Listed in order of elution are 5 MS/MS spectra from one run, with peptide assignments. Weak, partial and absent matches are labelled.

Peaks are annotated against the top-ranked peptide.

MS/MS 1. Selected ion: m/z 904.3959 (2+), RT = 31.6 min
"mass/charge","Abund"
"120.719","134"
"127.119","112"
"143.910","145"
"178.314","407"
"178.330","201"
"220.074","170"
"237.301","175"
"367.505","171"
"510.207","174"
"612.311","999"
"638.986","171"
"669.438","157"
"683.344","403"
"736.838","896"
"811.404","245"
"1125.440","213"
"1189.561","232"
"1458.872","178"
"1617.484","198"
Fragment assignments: y5 612.31, y6 683.34, y7 811.40, y10 1189.56, y13^2 736.84, b10 1125.44
Putative peptide: GYDPGENTYQAPPQDR
Posterior probability: 0.90
Competing matches: none
Molecular formula: C77H110N22O29 | Theoretical neutral mass: 1806.7809 Da | Backbone bonds with an ion: 5 of 15 | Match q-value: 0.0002

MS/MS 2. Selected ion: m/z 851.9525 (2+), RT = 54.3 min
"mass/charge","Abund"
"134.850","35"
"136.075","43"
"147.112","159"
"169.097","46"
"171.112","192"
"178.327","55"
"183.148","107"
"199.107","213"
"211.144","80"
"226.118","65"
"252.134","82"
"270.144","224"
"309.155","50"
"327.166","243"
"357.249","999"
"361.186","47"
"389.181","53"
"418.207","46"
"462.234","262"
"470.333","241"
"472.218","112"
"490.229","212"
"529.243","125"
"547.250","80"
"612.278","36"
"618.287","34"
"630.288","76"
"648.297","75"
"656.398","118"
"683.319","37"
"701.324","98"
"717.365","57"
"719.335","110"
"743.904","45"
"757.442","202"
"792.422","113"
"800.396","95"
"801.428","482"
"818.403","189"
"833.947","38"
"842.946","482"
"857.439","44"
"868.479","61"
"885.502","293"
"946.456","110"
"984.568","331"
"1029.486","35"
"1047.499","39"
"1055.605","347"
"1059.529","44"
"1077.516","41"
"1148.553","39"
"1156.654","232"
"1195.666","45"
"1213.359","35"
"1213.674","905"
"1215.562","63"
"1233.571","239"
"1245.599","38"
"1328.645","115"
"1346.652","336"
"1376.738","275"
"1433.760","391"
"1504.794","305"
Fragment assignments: none made
Putative peptide: unknown

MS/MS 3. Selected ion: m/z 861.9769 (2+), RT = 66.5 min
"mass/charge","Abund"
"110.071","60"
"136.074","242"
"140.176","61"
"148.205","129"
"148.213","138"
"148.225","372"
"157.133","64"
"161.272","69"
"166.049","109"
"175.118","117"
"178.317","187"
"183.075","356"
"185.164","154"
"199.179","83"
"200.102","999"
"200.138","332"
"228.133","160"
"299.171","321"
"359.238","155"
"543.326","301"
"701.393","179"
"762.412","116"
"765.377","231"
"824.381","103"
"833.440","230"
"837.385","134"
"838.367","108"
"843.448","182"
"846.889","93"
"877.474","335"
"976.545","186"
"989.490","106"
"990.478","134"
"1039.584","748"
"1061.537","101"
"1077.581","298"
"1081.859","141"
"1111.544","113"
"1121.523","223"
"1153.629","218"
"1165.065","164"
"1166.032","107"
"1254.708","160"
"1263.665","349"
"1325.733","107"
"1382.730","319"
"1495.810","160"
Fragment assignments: y1 175.12, y5 543.33, y7 701.39, y10 1039.58, y11 1153.63, y14 1382.73, y15 1495.81, b2 228.13, b9-17 877.47, a2 200.14
Putative peptide: NILGATNPLQSAPGTIR
Posterior probability: 0.99
Competing matches: none
Molecular formula: C74H127N23O24 | Theoretical neutral mass: 1721.9424 Da | Backbone bonds with an ion: 7 of 16 | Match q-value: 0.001

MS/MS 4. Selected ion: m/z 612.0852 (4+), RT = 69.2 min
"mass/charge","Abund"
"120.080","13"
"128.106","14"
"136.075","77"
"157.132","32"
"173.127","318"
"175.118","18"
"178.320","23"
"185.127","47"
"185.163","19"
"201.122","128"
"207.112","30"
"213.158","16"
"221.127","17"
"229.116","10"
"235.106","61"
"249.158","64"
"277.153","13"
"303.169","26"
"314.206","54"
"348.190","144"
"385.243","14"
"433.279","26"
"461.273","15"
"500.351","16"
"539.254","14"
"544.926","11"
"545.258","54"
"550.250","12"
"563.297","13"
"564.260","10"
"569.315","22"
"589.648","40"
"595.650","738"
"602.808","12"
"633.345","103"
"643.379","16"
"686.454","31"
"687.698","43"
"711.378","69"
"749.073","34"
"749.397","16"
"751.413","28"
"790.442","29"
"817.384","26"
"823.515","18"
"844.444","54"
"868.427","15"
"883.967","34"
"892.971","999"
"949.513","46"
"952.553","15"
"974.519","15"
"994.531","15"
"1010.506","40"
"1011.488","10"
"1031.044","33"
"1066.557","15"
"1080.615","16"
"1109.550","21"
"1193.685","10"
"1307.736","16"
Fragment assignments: y1 175.12, y4 500.35, y6 686.45, y7 823.52, y8 952.55, y9 1080.62, y10 1193.69, y11 1307.74, y13^2 751.41, y15^2 844.44, y15^3 563.30, y16^2 892.97, y16^3 595.65, y17^2 949.51, y17^3 633.35, y18^2 1031.04, y18^3 687.70, y19^2 1066.56, y19^3 711.38, y20^3 749.07, b2 201.12, b3 314.21, b4 385.24, y16-18^2 883.97, b6-18 643.38, a2 173.13, int. IA-28 157.13, int. IA 185.13, int. VL-28 185.16, int. AY-28 207.11, int. VL 213.16, int. AY 235.11, int. YI-28 249.16, int. YI 277.15, int. IAY 348.19, int. IIAY 461.27, imm. Y 136.08
Putative peptide: SIIAYIPGEGHNLQEHSVVLIR
Posterior probability: 0.99
Competing matches: none
Molecular formula: C110H177N31O32 | Theoretical neutral mass: 2444.3176 Da | Backbone bonds with an ion: 15 of 21 | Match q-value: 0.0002

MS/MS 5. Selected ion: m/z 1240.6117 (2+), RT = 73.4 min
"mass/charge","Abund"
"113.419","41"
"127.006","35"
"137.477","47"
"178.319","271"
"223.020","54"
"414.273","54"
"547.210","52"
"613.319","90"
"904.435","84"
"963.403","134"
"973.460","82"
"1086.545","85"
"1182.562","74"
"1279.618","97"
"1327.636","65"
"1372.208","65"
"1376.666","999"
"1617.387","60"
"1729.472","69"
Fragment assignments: y4 414.27, y12 1182.56, y13 1279.62, y14 1376.67, b6 613.32, b9 904.44, b10-18 973.46, b11-18 1086.55
Putative peptide: AEVALEFGSSLPPPPSGDAEDPVAK
Posterior probability: 0.90
Competing matches: none
Molecular formula: C110H170N26O39 | Theoretical neutral mass: 2479.2118 Da | Backbone bonds with an ion: 6 of 24 | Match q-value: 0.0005

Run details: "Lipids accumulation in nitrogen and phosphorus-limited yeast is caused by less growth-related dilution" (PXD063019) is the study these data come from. Organisms in this study: Yarrowia lipolytica and Rhodotorula toruloides. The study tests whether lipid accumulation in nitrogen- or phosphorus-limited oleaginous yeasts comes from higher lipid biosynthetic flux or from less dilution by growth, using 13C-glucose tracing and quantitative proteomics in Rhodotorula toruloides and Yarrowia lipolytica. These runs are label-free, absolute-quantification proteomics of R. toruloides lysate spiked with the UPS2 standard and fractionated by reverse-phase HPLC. Sample details: strain: IFO0880; material: cells; method: label-free data-dependent acquisition, Orbitrap Fusion Lumos. For digestion, trypsin was used. Ion dissociation was performed by HCD.